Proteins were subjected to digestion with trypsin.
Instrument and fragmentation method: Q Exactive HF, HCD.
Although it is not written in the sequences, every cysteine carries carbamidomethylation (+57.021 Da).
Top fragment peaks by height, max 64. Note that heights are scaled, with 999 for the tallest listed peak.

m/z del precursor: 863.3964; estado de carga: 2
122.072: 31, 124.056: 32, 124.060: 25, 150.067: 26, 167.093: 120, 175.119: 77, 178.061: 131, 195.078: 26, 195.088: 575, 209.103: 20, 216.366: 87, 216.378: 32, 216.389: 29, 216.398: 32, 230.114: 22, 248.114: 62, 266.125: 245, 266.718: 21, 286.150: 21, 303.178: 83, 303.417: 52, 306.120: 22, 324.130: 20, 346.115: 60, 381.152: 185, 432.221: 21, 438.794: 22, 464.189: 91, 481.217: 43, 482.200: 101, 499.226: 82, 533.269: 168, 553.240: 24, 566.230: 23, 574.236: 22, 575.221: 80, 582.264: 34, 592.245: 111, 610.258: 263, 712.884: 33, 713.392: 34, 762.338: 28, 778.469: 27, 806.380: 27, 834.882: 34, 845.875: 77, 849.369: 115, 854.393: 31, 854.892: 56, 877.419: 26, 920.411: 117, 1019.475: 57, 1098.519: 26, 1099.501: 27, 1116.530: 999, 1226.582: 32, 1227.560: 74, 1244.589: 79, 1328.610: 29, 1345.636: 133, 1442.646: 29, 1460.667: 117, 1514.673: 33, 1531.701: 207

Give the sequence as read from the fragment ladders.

The precursor appears at m/z 863.3964 with charge 2+; its neutral mass is 1724.778 Da.

Start at 19.018 (water plus a proton) and follow the y series from the C-terminus:
y1 175.119: +156.101 = R
y 303.178: +128.059 = a gap consistent with Q, or A + G
y 432.221: +129.043 = E
y 533.269: +101.048 = T
y 762.338: +229.069 = a gap consistent with D + N
y 849.369: +87.031 = S
y 920.411: +71.042 = A
y 1019.475: +99.064 = V
y 1116.530: +97.055 = P
y 1244.589: +128.059 = Q
y 1345.636: +101.047 = T
y 1460.667: +115.031 = D
y 1531.701: +71.034 = A
From the last y ion up to MH+: 194.08 = a gap consistent with G + H

b ladder, read from the N-terminal end, beginning with a proton (1.007):
b2 195.088: +194.081 = a gap consistent with G + H
b3 266.125: +71.037 = A
b4 381.152: +115.027 = D
b5 482.200: +101.048 = T
b6 610.258: +128.058 = Q
b8 806.380: +196.122 = a gap consistent with P + V
b9 877.419: +71.039 = A

So far the sequence reads [194.081 Da]ADTQPVAS[229.069 Da]TE[128.059 Da]R, with masses in place of the unread parts.

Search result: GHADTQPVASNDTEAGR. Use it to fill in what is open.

194.081: GH, 194.080 by calculation
229.069: ND, 229.070 by calculation
128.059: AG, 128.059 by calculation
Calculated mass 1724.771 Da; observed 1724.778 Da.

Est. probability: 99%
Ion assignments:
| m/z | ion |
|---|---|
| 167.093 | a2 |
| 175.119 | y1 |
| 195.088 | b2 |
| 209.103 | internal-HA |
| 230.114 | internal-TQ |
| 248.114 | b3-H2O |
| 266.125 | b3 |
| 286.150 | y3-NH3 |
| 303.178 | y3 |
| 324.130 | internal-HAD |
| 381.152 | b4 |
| 432.221 | y4 |
| 464.189 | b5-H2O |
| 482.200 | b5 |
| 533.269 | y5 |
| 582.264 | a6 |
| 592.245 | b6-H2O |
| 610.258 | b6 |
| 762.338 | y7 |
| 806.380 | b8 |
| 834.882 | y16++ |
| 849.369 | y8 |
| 854.393 | precursor-H2O++ |
| 854.892 | precursor-H2O++ isotope |
| 877.419 | b9 |
| 920.411 | y9 |
| 1019.475 | y10 |
| 1098.519 | y11-H2O |
| 1099.501 | y11-NH3 |
| 1116.530 | y11 |
| 1226.582 | y12-H2O |
| 1227.560 | y12-NH3 |
| 1244.589 | y12 |
| 1328.610 | y13-NH3 |
| 1345.636 | y13 |
| 1442.646 | y14-H2O |
| 1460.667 | y14 |
| 1514.673 | y15-NH3 |
| 1531.701 | y15 |